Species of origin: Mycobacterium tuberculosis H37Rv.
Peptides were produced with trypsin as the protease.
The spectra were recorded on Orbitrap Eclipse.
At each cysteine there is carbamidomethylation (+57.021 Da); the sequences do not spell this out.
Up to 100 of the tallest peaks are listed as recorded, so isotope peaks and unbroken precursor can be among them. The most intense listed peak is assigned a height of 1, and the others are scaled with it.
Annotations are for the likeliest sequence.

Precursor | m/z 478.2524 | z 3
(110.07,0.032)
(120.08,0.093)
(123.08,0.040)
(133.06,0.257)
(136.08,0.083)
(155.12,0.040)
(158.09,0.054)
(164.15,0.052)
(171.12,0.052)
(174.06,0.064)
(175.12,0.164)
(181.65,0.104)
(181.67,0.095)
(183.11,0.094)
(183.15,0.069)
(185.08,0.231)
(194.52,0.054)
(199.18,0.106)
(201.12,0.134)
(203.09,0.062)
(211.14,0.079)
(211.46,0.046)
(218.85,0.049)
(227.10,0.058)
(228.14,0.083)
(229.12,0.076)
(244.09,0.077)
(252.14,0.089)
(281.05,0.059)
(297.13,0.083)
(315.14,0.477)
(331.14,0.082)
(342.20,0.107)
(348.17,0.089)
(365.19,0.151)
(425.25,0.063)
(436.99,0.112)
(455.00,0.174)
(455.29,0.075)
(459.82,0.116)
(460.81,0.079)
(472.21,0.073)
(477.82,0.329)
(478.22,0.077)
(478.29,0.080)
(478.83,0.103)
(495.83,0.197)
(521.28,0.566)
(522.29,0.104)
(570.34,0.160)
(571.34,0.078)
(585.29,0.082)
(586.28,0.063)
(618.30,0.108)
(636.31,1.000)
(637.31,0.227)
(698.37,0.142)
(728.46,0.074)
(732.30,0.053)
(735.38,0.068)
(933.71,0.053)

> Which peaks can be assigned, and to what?
158.09 → y1-17
175.12 → y1
201.12 → a2
228.14 → LN internal
229.12 → b2
244.09 → NE internal
342.20 → b3
348.17 → y2-17
365.19 → y2
455.29 → b4
521.28 → y4
522.29 → y4 13C
618.30 → y5-18
636.31 → y5
637.31 → y5 13C
698.37 → b6
735.38 → y6

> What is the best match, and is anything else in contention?
  LDILNEVDGVW[+3.9949]R	0.90